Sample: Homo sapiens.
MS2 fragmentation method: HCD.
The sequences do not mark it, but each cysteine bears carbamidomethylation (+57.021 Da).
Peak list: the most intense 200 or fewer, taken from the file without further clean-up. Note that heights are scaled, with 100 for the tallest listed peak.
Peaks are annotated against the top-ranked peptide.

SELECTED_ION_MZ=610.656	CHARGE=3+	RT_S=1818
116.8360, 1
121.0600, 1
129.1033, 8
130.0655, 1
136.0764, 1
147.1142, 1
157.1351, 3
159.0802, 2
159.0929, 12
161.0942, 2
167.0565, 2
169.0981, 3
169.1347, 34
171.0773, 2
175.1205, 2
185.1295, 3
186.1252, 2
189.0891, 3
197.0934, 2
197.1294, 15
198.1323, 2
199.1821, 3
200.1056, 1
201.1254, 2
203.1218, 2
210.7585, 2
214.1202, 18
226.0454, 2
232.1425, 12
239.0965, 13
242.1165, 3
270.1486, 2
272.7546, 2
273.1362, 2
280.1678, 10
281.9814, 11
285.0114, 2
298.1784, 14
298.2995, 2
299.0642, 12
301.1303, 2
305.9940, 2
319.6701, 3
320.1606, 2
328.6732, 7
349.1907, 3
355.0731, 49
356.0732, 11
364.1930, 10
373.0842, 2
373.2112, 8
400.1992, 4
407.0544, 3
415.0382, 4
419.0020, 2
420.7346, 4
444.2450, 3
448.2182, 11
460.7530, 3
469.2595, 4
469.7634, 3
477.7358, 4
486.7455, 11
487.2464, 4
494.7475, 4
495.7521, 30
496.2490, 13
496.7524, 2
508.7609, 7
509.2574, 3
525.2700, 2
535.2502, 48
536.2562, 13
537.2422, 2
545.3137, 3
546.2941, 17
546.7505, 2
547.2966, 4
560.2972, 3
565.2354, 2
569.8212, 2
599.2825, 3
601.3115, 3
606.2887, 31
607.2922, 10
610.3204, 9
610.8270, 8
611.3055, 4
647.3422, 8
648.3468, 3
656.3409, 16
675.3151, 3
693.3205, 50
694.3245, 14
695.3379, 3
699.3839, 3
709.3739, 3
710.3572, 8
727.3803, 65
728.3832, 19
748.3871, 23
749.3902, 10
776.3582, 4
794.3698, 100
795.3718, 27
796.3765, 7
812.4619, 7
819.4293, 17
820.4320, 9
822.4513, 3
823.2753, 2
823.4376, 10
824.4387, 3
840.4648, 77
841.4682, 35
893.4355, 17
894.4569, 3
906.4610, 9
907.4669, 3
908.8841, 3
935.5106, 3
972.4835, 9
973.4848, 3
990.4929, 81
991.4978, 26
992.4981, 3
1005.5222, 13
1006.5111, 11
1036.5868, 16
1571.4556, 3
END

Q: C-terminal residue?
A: Arginine (R)

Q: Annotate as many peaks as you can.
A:
* 157.14 = internal AL-CO
* 161.09 = internal TS-CO
* 169.13 = internal PV-CO
* 171.08 = internal TS-H2O
* 175.12 = y1
* 185.13 = internal AL
* 189.09 = internal TS
* 197.13 = internal PV
* 198.13 = internal PV M+1
* 200.11 = internal QA
* 201.13 = internal VT
* 232.14 = y2
* 280.17 = internal PVT-H2O
* 298.18 = internal PVT
* 319.67 = b6-H2O++
* 320.16 = b6-NH3++
* 328.67 = b6++
* 364.19 = b7++
* 420.73 = b8++
* 448.22 = y4
* 460.75 = b9-NH3++
* 469.26 = b9++
* 469.76 = b9++ M+1
* 486.75 = y10-H2O++
* 487.25 = y10-H2O++ M+1
* 495.75 = y10++
* 496.25 = y10++ M+1
* 496.75 = y10++ M+2
* 535.25 = y5
* 536.26 = y5 M+1
* 606.29 = y6
* 607.29 = y6 M+1
* 656.34 = b6
* 675.32 = y7-H2O
* 693.32 = y7
* 694.32 = y7 M+1
* 699.38 = a7
* 709.37 = b7-H2O
* 710.36 = b7-NH3
* 727.38 = b7
* 728.38 = b7 M+1
* 776.36 = y8-H2O
* 794.37 = y8
* 795.37 = y8 M+1
* 796.38 = y8 M+2
* 822.45 = b8-H2O
* 823.44 = b8-NH3
* 824.44 = b8-NH3 M+1
* 840.46 = b8
* 841.47 = b8 M+1
* 893.44 = y9
* 972.48 = y10-H2O
* 973.48 = y10-H2O M+1
* 990.49 = y10
* 991.50 = y10 M+1
* 992.50 = y10 M+2
* 1036.59 = b10

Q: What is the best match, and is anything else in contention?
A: {"KLDNGQALPVTSASSEGR": "very strong, 99%"}

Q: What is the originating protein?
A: Solute carrier family 13 member 2 (SLC13A2, Q13183), residues 190 to 207.